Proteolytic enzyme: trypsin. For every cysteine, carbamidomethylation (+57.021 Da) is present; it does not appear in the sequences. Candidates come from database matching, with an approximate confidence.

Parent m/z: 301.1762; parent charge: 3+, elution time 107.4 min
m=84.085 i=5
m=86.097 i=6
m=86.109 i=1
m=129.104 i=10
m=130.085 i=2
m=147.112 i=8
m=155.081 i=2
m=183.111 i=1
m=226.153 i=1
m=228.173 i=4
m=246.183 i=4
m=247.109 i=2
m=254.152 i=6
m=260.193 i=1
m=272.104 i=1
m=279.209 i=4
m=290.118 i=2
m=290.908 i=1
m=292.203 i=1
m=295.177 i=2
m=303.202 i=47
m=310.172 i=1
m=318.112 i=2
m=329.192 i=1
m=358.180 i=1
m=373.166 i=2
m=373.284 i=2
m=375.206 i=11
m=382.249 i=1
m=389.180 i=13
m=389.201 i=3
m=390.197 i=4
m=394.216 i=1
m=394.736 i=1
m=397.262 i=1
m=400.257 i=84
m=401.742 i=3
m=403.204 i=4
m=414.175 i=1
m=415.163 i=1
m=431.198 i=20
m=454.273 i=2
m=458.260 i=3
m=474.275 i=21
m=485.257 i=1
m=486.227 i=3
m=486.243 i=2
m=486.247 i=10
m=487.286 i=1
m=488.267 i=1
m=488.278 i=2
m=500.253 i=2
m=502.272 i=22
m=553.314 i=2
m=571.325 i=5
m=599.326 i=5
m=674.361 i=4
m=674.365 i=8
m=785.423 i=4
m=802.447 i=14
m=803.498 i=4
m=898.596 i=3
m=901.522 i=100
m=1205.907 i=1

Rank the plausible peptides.
MVGTLPGVK
Probability correct: 0.98
Could also be: none in contention

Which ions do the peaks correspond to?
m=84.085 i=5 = unassigned
m=86.097 i=6 = imm(L/I)
m=86.109 i=1 = unassigned
m=129.104 i=10 = y1-H2O+
m=130.085 i=2 = y1-NH3+
m=147.112 i=8 = y1+
m=155.081 i=2 = unassigned
m=183.111 i=1 = unassigned
m=226.153 i=1 = unassigned
m=228.173 i=4 = y2-H2O+
m=246.183 i=4 = y2+
m=247.109 i=2 = unassigned
m=254.152 i=6 = int. PGV
m=260.193 i=1 = unassigned
m=272.104 i=1 = unassigned
m=279.209 i=4 = unassigned
m=290.118 i=2 = unassigned
m=290.908 i=1 = unassigned
m=292.203 i=1 = unassigned
m=295.177 i=2 = precursor-H2O+++
m=303.202 i=47 = y3+
m=310.172 i=1 = unassigned
m=318.112 i=2 = unassigned
m=329.192 i=1 = unassigned
m=358.180 i=1 = unassigned
m=373.166 i=2 = unassigned
m=373.284 i=2 = unassigned
m=375.206 i=11 = unassigned
m=382.249 i=1 = unassigned
m=389.180 i=13 = b4+
m=389.201 i=3 = unassigned
m=390.197 i=4 = unassigned
m=394.216 i=1 = unassigned
m=394.736 i=1 = unassigned
m=397.262 i=1 = unassigned
m=400.257 i=84 = y4+
m=401.742 i=3 = unassigned
m=403.204 i=4 = unassigned
m=414.175 i=1 = unassigned
m=415.163 i=1 = unassigned
m=431.198 i=20 = unassigned
m=454.273 i=2 = unassigned
m=458.260 i=3 = unassigned
m=474.275 i=21 = a5+
m=485.257 i=1 = unassigned
m=486.227 i=3 = unassigned
m=486.243 i=2 = unassigned
m=486.247 i=10 = unassigned
m=487.286 i=1 = unassigned
m=488.267 i=1 = unassigned
m=488.278 i=2 = unassigned
m=500.253 i=2 = unassigned
m=502.272 i=22 = b5+
m=553.314 i=2 = unassigned
m=571.325 i=5 = a6+
m=599.326 i=5 = b6+
m=674.361 i=4 = unassigned
m=674.365 i=8 = unassigned
m=785.423 i=4 = unassigned
m=802.447 i=14 = unassigned
m=803.498 i=4 = unassigned
m=898.596 i=3 = unassigned
m=901.522 i=100 = precursor+
m=1205.907 i=1 = unassigned